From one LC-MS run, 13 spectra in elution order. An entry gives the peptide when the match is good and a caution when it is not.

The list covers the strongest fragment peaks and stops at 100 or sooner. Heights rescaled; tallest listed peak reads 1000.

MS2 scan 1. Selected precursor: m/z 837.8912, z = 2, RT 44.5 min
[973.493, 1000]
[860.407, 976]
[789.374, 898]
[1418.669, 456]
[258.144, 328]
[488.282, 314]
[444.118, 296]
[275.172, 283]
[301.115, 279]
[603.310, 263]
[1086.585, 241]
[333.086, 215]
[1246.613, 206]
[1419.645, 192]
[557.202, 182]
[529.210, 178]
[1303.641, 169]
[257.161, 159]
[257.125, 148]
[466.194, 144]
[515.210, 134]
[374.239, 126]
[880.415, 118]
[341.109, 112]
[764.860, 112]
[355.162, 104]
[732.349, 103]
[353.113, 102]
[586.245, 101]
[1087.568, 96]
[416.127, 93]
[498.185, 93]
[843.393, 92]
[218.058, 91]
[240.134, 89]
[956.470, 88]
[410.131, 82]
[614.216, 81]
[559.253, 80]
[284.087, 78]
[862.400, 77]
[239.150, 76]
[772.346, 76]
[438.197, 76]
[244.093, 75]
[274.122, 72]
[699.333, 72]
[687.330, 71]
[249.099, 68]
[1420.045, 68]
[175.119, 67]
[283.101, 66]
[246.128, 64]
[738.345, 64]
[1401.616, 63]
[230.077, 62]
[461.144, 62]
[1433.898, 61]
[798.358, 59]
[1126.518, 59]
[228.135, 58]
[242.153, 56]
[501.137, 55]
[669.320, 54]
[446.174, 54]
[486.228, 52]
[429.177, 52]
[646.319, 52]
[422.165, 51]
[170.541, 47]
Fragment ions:
275.17 y2 +QK
374.24 y3 +V
488.28 y4 +N
603.31 y5 +D
732.35 y6 +E
789.37 y7 +G
860.41 y8 +A
973.49 y9 +L
1086.59 y10 +I
1246.61 y11 +C(cam)
1303.64 y12 +G
1418.67 y13 +N(deam)
257.13 b3 +GAQ
429.18 b5 +N(deam)G
257.16 y2-H2O
258.14 y2-NH3
772.35 y7-NH3
843.39 y8-NH3
956.47 y9-NH3
1401.62 y13-NH3
764.86 y14-H2O^2
798.36 b8-NH3
218.06 int GC(cam)
228.14 int VQ
230.08 int DN
244.09 int QN(deam)
246.13 int C(cam)I-CO
274.12 int C(cam)I
301.12 int QN(deam)G
333.09 int N(deam)GC(cam)
446.17 int N(deam)GC(cam)I
461.14 int QN(deam)GC(cam)
Interpretation: GAQN(deam)GC(cam)ILAGEDNVQK (confidence 90%)

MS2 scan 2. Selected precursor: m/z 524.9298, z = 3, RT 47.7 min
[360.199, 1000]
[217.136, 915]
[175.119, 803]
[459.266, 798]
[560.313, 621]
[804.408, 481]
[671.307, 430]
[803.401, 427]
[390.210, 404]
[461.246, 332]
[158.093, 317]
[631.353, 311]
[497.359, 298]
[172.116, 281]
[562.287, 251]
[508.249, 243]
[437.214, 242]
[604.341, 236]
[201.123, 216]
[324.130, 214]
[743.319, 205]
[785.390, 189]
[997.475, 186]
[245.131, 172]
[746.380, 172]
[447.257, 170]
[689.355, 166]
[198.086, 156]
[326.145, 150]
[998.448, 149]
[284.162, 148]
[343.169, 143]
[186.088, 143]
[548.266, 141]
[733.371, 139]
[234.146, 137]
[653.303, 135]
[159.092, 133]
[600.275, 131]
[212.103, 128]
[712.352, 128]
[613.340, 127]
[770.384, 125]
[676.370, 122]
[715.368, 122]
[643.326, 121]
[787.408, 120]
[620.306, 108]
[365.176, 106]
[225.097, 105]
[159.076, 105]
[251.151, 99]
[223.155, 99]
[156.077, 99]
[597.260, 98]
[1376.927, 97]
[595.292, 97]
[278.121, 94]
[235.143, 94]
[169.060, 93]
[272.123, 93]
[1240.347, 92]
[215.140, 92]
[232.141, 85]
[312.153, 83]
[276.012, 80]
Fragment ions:
175.12 y1 +R
360.20 y3 +GQ
459.27 y4 +V
560.31 y5 +T
631.35 y6 +A
746.38 y7 +D
803.40 y8 +G
324.13 b3 +AN(deam)H
437.21 b4 +L
508.25 b5 +A
770.38 b7 +YV
158.09 y1-NH3
343.17 y3-NH3
613.34 y6-H2O
365.18 y7-NH3^2
785.39 y8-H2O
169.06 b2-H2O
653.30 b6-H2O
159.08 a2
186.09 int GQ
201.12 int TV
223.16 int HL-CO
251.15 int HL
272.12 int VGD
447.26 int LAYV
Interpretation: AN(deam)HLAYVGDATVGQR (confidence 90%)

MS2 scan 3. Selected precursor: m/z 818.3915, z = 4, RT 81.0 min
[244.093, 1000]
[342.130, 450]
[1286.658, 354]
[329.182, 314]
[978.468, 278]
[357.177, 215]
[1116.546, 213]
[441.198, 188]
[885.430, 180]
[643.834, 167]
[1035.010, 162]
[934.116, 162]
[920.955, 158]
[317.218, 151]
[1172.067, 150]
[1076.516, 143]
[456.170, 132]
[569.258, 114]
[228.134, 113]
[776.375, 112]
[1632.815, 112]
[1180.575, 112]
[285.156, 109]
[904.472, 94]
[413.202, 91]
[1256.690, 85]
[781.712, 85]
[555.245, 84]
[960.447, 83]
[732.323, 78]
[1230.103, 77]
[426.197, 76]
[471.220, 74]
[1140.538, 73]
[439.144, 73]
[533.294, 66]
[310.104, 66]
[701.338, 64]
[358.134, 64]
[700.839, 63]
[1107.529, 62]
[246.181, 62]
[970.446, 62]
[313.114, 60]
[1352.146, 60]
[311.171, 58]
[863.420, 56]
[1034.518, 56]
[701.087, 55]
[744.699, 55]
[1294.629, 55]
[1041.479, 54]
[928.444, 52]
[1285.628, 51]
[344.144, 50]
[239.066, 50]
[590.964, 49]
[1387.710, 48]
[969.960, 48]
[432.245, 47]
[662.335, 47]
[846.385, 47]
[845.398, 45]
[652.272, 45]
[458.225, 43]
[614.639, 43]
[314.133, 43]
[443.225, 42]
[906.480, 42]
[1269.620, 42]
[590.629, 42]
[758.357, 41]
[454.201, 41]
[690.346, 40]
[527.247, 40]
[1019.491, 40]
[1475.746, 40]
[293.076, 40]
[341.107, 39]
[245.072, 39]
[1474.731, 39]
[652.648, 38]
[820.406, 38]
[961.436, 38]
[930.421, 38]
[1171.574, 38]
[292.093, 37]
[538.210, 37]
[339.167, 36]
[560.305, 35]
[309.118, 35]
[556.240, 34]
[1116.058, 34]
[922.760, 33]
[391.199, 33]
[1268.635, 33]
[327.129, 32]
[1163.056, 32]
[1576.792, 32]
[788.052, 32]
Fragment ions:
246.18 y2 +VK
317.22 y3 +A
432.25 y4 +D
533.29 y5 +T
662.34 y6 +E
776.38 y7 +N
904.47 y8 +K
1019.49 y9 +D
1076.52 y10 +G
1286.66 y12 +PL
643.83 y12^2
1387.71 y13 +T
1474.73 y14 +S
1632.82 y16 +GT
885.43 y17^2 +H
590.63 y17^3
920.96 y18^2 +A
978.47 y19^2 +N(deam)
652.65 y19^3
1035.01 y20^2 +L
690.35 y20^3
1116.55 y21^2 +Y
744.70 y21^3
1180.58 y22^2 +Q
1230.10 y23^2 +V
820.41 y23^3
1294.63 y24^2 +E
863.42 y24^3
1352.15 y25^2 +D
934.12 y26^3 +P
244.09 b3 +DAG
357.18 b4 +I
471.22 b5 +N
1041.48 b20^2
758.36 y7-H2O
1268.64 y12-H2O
1269.62 y12-NH3
969.96 y19-NH3^2
1107.53 y21-H2O^2
1172.07 y22-NH3^2
1285.63 y24-H2O^2
339.17 b4-H2O
329.18 a4
443.23 a5
228.13 int IN
285.16 int GIN
327.13 int NPD
342.13 int PDE
344.14 int DEV
391.20 int VQY
441.20 int PDEV
456.17 int NPDE
569.26 int PDEVQ
732.32 int PDEVQY
590.96 y17^3 iso1
1475.75 y14 iso1
Interpretation: DAGINPDEVQYLN(deam)AHGTSTPLGDKNETDAVK (confidence 98%)

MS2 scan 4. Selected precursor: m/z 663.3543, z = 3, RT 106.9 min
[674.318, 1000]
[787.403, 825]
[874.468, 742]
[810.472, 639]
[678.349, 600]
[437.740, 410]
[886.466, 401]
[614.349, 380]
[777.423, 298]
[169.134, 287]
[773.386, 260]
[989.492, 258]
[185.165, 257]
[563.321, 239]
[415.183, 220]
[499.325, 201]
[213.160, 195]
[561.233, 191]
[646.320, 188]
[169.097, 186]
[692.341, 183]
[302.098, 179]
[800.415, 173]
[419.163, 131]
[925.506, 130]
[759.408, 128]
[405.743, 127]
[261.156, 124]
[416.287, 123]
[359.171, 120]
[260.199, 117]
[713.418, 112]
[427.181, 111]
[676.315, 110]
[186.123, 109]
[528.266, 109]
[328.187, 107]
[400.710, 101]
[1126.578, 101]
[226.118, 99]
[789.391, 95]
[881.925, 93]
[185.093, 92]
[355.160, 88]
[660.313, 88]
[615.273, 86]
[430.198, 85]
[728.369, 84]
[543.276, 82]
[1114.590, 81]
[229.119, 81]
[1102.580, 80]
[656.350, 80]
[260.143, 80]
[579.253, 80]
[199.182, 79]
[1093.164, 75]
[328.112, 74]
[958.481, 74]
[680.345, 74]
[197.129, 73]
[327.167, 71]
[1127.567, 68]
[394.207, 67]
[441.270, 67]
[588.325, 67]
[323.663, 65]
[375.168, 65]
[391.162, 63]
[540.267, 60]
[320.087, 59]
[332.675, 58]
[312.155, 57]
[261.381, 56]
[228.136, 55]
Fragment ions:
260.20 y2 +IK
416.29 y4 +GV
563.32 y5 +M(ox)
678.35 y6 +N(deam)
777.42 y7 +V
874.47 y8 +P
437.74 y8^2
989.49 y9 +D
1102.58 y10 +L
260.14 b2 +MK
375.17 b3 +D
561.23 b5 +DA
674.32 b6 +I
787.40 b7 +I
394.21 b7^2
886.47 b8 +V
1114.59 b10 +LD
499.33 y5-CH4SO
614.35 y6-CH4SO
713.42 y7-CH4SO
810.47 y8-CH4SO
405.74 y8-CH4SO^2
543.28 y10-NH3^2
646.32 a6
759.41 a7
169.13 int PV-CO
185.17 int IV-CO
197.13 int PV
213.16 int IV
229.12 int LD
302.10 int DDA
312.16 int DPV
328.19 int VLD
415.18 int DDAI
419.16 int VN(deam)M(ox)G
427.18 int DPVN(deam)
441.27 int IVLD
Interpretation: MKDDAIIVLDPVN(deam)M(ox)GVIK (confidence 99%)

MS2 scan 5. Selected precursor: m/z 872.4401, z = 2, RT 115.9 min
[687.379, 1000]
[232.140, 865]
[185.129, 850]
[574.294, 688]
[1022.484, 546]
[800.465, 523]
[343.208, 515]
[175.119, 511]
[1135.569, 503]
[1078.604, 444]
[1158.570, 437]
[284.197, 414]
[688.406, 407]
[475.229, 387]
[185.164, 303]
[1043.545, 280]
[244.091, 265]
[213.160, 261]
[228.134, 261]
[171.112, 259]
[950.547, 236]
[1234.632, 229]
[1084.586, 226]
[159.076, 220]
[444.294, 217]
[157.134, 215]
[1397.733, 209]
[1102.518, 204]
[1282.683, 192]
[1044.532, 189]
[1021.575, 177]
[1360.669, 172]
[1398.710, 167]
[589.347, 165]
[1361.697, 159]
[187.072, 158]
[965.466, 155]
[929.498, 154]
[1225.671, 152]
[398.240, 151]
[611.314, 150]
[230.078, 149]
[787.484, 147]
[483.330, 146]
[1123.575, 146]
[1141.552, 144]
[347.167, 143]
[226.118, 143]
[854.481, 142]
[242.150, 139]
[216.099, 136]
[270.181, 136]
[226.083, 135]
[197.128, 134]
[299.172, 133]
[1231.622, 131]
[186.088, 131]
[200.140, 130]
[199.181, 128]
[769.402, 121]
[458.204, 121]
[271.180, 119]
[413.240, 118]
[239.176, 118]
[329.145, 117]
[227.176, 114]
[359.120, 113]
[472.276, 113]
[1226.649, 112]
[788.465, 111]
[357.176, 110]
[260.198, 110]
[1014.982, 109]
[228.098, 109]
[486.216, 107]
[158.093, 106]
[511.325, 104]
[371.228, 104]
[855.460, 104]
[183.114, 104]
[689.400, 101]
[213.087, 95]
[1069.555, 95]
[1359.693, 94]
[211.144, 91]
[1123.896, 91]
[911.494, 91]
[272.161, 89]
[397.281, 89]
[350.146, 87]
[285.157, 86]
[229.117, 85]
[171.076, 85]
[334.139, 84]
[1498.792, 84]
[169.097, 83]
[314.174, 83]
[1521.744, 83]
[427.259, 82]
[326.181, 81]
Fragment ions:
175.12 y1 +R
343.21 y3 +PA
589.35 y5 +FV
688.41 y6 +V
787.48 y7 +V
950.55 y8 +Y
1021.58 y9 +A
1078.60 y10 +G
1225.67 y11 +F
1282.68 y12 +G
1397.73 y13 +N(deam)
1498.79 y14 +T
159.08 b2 +TG
158.09 y1-NH3
326.18 y3-NH3
228.10 b3-H2O
329.15 b4-H2O
Interpretation: TGSTN(deam)GFGAYVVFVPAR (confidence 90%)

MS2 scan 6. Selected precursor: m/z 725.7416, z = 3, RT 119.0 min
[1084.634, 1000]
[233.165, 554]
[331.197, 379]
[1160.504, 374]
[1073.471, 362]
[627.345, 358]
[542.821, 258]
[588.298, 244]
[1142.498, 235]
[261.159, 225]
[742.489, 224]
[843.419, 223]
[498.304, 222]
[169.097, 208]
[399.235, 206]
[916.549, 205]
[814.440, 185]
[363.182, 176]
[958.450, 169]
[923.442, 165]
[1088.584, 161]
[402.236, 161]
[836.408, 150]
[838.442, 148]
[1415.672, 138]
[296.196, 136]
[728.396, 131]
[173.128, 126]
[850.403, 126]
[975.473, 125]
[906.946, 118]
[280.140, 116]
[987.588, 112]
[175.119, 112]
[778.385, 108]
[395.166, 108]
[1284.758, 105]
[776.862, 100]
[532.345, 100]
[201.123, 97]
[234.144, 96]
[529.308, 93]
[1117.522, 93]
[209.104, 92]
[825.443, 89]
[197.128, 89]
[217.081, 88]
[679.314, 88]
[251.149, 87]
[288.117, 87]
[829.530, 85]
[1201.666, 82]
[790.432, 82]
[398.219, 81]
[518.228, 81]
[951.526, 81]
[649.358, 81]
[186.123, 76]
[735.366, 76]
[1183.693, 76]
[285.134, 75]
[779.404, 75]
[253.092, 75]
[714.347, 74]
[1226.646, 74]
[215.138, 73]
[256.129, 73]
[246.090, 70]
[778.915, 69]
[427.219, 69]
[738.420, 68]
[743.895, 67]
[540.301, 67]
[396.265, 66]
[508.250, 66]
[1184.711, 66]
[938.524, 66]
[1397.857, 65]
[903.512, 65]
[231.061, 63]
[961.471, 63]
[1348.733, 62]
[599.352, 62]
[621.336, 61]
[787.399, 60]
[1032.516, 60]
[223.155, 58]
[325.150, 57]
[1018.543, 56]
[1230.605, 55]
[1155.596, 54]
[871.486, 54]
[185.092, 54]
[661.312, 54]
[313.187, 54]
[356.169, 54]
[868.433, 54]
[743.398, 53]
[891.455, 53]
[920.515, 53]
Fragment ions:
532.35 y4
742.49 y6 +PI
829.53 y7 +S
916.55 y8 +S
987.59 y9 +A
1084.63 y10 +P
542.82 y10^2
1183.69 y11 +V
1284.76 y12 +T
1397.86 y13 +L
261.16 b2 +LF
679.31 b6
778.39 b7 +V
891.46 b8 +L
661.31 b6-H2O
233.17 a2
256.13 int PAS
396.27 int PIK(cam)
Interpretation: LFADTMVLTVPASSPIK(cam)SIK (confidence 55%); or LFADTMVLTVPASSPIKSIK(cam) (confidence 20%)

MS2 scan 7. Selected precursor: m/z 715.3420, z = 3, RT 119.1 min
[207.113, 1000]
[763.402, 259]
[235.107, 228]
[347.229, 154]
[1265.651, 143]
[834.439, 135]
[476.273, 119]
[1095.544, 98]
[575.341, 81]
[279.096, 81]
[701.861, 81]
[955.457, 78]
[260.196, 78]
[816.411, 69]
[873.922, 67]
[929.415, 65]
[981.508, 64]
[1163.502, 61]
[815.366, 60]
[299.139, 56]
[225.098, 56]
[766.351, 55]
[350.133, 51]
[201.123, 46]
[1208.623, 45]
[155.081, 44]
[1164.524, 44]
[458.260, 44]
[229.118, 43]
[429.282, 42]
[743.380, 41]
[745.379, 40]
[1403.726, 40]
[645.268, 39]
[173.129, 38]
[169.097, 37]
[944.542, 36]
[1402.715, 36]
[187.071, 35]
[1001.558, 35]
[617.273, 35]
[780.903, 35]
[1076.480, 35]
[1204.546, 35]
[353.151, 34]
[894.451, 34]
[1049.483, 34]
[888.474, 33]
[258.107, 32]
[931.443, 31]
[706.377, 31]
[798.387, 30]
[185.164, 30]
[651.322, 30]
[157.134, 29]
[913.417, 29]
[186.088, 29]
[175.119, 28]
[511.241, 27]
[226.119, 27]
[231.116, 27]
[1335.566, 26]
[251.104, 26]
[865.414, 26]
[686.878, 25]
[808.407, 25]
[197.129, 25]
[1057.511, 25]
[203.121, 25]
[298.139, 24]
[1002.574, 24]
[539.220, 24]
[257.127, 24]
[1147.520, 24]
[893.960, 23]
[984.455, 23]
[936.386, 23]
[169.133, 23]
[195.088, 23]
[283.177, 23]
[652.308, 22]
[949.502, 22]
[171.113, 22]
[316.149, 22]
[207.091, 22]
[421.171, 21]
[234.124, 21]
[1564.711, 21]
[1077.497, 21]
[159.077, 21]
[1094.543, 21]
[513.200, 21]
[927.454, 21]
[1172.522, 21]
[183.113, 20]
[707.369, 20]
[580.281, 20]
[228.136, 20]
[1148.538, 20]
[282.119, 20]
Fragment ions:
260.20 y2 +LK
347.23 y3 +S
476.27 y4 +E
575.34 y5 +V
706.38 y6 +M
763.40 y7 +G
834.44 y8 +A
981.51 y9 +F
1095.54 y10 +N
1208.62 y11 +L
1265.65 y12 +G
1402.72 y13 +H
701.86 y13^2
745.38 y14^2 +S
780.90 y15^2 +A
816.41 y16^2 +A
873.92 y17^2 +D
955.46 y18^2 +Y
235.11 b2 +AY
513.20 b4 +YD
936.39 b9
1049.48 b10 +L
1163.50 b11 +N
458.26 y4-H2O
865.41 y17-NH3^2
207.11 a2
159.08 int AS
171.11 int GL
173.13 int SL-CO
183.11 int SL-H2O
187.07 int DA
195.09 int HG
201.12 int SL
203.12 int MV-CO
225.10 int SH
228.14 int LN
229.12 int VE
231.12 int MV
251.10 int YD-CO
258.11 int DAA
279.10 int YD
282.12 int SHG
298.14 int VES-H2O
316.15 int VES
350.13 int YDA
421.17 int YDAA
1403.73 y13 iso1
Interpretation: AYYDAASHGLNFAGMVESLK (confidence 99%)

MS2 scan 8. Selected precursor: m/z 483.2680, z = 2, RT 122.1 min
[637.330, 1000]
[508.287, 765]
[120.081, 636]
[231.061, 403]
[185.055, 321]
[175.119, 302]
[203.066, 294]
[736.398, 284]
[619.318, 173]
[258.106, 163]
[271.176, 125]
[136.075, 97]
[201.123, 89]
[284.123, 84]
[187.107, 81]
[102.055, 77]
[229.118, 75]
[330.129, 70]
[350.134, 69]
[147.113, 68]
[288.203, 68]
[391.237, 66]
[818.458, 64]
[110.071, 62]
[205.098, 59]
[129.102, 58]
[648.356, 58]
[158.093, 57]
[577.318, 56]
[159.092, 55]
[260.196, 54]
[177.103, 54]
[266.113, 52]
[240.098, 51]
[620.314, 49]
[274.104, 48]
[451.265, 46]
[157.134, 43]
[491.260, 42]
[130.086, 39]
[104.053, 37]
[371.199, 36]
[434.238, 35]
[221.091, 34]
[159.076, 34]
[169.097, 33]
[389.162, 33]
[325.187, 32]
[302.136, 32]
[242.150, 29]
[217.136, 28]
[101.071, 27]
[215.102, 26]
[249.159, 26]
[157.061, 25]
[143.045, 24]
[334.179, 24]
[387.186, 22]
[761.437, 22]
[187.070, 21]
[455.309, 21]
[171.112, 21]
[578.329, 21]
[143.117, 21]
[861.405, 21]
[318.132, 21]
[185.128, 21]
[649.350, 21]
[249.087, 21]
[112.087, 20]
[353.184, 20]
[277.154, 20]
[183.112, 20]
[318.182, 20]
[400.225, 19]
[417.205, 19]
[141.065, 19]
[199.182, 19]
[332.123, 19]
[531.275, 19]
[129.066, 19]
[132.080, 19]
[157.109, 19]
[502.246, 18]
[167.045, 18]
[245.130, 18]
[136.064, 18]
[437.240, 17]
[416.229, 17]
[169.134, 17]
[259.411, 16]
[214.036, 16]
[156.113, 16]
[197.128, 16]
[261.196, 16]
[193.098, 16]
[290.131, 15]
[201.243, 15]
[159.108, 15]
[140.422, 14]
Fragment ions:
147.11 y1 +K
260.20 y2 +L
391.24 y3 +M
577.32 y4 +W
648.36 y5 +A
761.44 y6 +L
818.46 y7 +G
205.10 b2 +FG
318.18 b3 +L
129.10 y1-H2O
130.09 y1-NH3
177.10 a2
104.05 Imm-M
120.08 Imm-F
159.09 Imm-W
Interpretation: FGLAWMLK (confidence 95%)

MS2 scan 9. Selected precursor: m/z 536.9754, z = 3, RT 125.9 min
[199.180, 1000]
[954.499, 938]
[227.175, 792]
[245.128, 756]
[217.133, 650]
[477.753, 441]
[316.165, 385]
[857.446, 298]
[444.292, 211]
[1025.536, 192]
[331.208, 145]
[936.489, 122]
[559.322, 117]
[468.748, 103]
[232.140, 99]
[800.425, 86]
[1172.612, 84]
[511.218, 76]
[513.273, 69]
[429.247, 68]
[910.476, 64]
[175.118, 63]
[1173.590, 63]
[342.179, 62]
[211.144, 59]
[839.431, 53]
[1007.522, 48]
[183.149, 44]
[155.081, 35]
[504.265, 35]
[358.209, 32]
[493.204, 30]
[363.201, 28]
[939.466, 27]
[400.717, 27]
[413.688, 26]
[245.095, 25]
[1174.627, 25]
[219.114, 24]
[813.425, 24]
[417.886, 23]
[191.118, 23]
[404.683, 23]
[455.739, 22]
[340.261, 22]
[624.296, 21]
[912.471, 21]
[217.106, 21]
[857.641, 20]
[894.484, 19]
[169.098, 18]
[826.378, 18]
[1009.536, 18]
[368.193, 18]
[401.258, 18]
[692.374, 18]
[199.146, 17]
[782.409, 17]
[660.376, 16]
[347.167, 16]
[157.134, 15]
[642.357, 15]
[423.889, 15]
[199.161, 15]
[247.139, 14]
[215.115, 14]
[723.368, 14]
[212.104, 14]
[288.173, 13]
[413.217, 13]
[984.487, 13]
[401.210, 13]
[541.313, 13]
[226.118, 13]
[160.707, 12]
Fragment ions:
175.12 y1 +R
232.14 y2 +G
331.21 y3 +V
444.29 y4 +I
559.32 y5 +D
800.43 y8 +GT(-h2o)T
400.72 y8^2
857.45 y9 +G
954.50 y10 +P
477.75 y10^2
1025.54 y11 +A
513.27 y11^2
1172.61 y12 +F
423.89 y13^3 +P
227.18 b2 +LI
340.26 b3 +I
215.12 y2-NH3
541.31 y5-H2O
642.36 y6-H2O
363.20 y7-H2O^2
782.41 y8-H2O
839.43 y9-H2O
936.49 y10-H2O
468.75 y10-H2O^2
1007.52 y11-H2O
504.27 y11-H2O^2
199.18 a2
155.08 int PG
169.10 int AP
183.15 int IP-CO
191.12 int FA-CO
211.14 int IP
212.10 int PGG
217.13 int PF-CO
219.11 int FA
226.12 int APG
245.13 int PF
316.17 int PFA
358.21 int IPF
413.22 int PFAP
429.25 int IPFA
511.22 int PGGT(-h2o)TD
Interpretation: LIIPFAPGGT(-h2o)TDIVGR (confidence 55%); or LIIPFAPGGTT(-h2o)DIVGR (confidence 30%)

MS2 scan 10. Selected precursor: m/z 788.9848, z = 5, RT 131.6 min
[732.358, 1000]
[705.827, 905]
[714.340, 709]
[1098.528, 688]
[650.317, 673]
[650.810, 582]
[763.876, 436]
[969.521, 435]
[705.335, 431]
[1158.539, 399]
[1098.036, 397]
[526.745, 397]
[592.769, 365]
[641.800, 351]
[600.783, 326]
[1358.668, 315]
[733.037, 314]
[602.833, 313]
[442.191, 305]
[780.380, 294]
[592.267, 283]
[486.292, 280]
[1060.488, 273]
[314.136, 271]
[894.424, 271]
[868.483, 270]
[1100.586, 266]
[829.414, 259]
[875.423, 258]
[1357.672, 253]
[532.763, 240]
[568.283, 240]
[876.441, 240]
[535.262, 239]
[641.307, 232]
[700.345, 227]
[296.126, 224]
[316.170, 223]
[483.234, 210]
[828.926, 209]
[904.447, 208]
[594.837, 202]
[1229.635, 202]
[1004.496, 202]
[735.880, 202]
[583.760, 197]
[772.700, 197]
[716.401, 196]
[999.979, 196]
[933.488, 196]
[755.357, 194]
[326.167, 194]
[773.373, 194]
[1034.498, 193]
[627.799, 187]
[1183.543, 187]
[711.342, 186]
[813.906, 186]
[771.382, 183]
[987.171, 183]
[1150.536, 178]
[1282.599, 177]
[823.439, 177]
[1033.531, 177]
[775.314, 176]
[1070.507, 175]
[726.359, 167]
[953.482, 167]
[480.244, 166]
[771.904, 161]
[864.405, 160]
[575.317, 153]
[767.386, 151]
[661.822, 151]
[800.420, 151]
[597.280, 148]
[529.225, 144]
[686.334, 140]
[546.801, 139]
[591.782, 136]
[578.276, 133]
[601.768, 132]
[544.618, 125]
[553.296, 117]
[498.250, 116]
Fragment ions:
868.48 y8
969.52 y9 +T
1100.59 y10 +M
1357.67 y12 +EQ
735.88 y13^2 +L
828.93 y15^2 +DA
894.42 y16^2 +M
711.34 y19^3 +EQS
1158.54 y21^2 +PS
772.70 y21^3
535.26 b8^2
600.78 b9^2 +M
650.32 b10^2 +V
714.34 b11^2 +Q
763.88 b12^2 +V
526.75 b8-NH3^2
1183.54 b9-NH3
591.78 b9-H2O^2
592.27 b9-NH3^2
1282.60 b10-NH3
641.31 b10-H2O^2
641.80 b10-NH3^2
705.34 b11-H2O^2
705.83 b11-NH3^2
755.36 b12-NH3^2
296.13 int PSE-H2O
314.14 int PSE
442.19 int PSEQ
529.23 int PSEQS
592.77 b9-NH3^2 iso1
1358.67 y12 iso1
Interpretation: QHQFDK(cam)VEMVQVVPSEQSMDALEQMTGHAETILK (confidence 25%); or QH(cam)QFDKVEMVQVVPSEQSMDALEQMTGHAETILK (confidence 10%)

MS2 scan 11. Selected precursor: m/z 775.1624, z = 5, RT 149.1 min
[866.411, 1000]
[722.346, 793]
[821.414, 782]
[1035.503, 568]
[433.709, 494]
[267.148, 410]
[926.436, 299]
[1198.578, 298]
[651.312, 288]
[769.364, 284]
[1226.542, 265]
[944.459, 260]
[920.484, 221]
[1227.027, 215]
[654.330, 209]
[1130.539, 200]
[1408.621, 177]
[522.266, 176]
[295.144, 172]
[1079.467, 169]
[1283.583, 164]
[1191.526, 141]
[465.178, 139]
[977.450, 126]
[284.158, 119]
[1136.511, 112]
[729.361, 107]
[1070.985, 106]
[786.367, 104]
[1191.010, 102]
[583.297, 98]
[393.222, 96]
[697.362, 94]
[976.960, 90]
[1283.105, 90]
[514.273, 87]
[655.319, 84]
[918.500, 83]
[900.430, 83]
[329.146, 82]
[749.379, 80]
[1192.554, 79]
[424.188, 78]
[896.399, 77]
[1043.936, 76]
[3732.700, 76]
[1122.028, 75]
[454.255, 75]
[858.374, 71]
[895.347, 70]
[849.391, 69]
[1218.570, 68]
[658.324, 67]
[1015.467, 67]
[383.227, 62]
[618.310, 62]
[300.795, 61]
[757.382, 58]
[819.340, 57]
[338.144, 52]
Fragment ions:
454.26 y4
583.30 y5 +E
654.33 y6 +A
769.36 y7 +N(deam)
866.41 y8 +P
433.71 y8^2
295.14 b2 +FF
424.19 b3 +E
1191.01 b20^2
1226.54 b21^2 +A
849.39 y8-NH3
1191.53 y11-NH3
1198.58 y23-NH3^2
267.15 a2
329.15 int VND
338.14 int AHE
Interpretation: FFEYFNQHADC(cam)AVTAAHELEALVNDLPN(deam)AEAHAR (confidence 40%)

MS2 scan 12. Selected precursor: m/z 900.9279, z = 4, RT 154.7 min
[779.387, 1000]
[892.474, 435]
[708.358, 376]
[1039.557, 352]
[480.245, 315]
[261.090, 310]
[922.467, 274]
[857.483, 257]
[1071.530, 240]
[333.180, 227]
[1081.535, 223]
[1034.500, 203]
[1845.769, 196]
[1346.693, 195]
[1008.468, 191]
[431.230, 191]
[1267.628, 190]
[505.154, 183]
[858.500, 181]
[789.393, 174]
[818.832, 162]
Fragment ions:
333.18 y3 +GEK
480.25 y4 +F
708.36 y6 +EV
779.39 y7 +A
892.47 y8 +L
1039.56 y9 +F
431.23 b4
Interpretation: VMSLVNSTPEFTEQHLVTN(deam)GC(cam)SEFLAEVFGEK (confidence 45%); or VMSLVN(deam)STPEFTEQHLVTNGC(cam)SEFLAEVFGEK (confidence 10%)

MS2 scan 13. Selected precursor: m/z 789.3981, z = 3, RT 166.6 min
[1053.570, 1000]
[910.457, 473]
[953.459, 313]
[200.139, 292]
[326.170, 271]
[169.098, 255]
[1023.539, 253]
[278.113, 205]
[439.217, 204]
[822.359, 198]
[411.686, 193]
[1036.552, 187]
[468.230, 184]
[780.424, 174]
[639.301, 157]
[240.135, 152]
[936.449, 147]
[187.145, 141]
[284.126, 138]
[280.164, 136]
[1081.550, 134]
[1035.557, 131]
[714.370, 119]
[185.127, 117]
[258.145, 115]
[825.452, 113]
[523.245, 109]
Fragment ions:
439.22 y3 +YEK
639.30 y5 +AE
910.46 y8 +SAL
1023.54 y9 +I
169.10 b2 +PA
240.14 b3 +A
953.46 b10
258.15 y2-H2O
822.36 b9-H2O
284.13 int PAD
Interpretation: PAAPADSETLYNLISALAEYEK (confidence 90%)

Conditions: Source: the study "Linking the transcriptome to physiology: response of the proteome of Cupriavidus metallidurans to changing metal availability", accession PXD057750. The sample under study is from Cupriavidus metallidurans CH34. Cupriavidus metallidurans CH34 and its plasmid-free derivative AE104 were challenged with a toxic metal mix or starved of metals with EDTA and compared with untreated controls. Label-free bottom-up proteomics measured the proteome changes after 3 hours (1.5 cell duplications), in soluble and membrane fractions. Sample details: medium: Tris-buffered mineral salt medium with sodium gluconate. Digestion protease: trypsin. The mass spectrometer used was Orbitrap Exploris 480, with HCD as the fragmentation method.